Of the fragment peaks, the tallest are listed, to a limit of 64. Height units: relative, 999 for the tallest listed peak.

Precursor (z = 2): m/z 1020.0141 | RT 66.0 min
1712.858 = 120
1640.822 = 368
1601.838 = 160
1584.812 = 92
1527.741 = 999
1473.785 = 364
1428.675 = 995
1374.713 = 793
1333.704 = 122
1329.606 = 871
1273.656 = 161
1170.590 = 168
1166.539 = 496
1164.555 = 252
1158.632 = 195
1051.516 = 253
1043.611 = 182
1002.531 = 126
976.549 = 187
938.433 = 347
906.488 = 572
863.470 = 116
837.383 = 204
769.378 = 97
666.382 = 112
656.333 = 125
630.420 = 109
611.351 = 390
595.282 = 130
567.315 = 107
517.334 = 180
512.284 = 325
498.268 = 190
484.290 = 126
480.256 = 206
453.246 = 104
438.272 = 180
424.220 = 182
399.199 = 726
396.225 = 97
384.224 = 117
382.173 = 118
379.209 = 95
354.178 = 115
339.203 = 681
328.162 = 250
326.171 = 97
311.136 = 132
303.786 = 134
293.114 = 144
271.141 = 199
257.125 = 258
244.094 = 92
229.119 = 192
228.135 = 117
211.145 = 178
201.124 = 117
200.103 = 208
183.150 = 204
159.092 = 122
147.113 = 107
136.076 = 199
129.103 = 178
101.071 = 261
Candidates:
- GAQAAIVVYDITNQDTFGR - secure, 99%
Modified residues: none | Intensity explained: 55% | Residues whose order the peaks leave open: G1-Q3, N13-Q14, F17-R19
What each peak is: 101.07 -> a2; 136.08 -> immonium Y; 200.10 -> internal AQ; 201.12 -> internal DI-28; 229.12 -> internal DI; 244.09 -> internal QD; 257.13 -> b3; 271.14 -> internal AQA; 311.14 -> b4-17; 328.16 -> b4; 379.21 -> y3; 382.17 -> b5-17; 384.22 -> internal QAAI; 399.20 -> b5; 480.26 -> y4; 484.29 -> a6; 512.28 -> b6; 595.28 -> y5; 611.35 -> b7; 837.38 -> y7; 938.43 -> y8; 1051.52 -> y9; 1166.54 -> y10; 1329.61 -> y11; 1428.68 -> y12; 1527.74 -> y13; 1640.82 -> y14

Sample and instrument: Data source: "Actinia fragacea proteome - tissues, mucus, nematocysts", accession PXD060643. The origin of the sample is Actinia fragacea. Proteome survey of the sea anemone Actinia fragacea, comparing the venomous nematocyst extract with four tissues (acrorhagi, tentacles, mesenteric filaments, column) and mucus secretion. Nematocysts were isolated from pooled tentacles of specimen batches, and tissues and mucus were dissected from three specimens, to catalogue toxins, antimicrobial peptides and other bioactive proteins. Conditions of this sample: extract: SDT buffer protein extract, trypsin digest. enzyme=trypsin. MS2 spectra: HCD, acquired on Q Exactive HF.